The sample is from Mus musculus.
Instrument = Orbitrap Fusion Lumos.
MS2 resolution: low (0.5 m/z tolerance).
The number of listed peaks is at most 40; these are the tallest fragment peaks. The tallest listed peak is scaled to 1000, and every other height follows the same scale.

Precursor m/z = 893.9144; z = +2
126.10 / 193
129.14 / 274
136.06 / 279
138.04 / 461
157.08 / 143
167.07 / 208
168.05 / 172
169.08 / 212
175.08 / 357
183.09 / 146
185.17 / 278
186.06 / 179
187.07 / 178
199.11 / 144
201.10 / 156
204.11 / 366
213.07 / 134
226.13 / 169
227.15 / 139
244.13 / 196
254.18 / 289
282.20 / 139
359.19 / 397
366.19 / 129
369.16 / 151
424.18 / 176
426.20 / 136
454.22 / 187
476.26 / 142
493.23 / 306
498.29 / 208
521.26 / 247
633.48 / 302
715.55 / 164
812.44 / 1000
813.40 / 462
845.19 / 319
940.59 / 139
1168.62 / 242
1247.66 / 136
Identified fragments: none
Match: unknown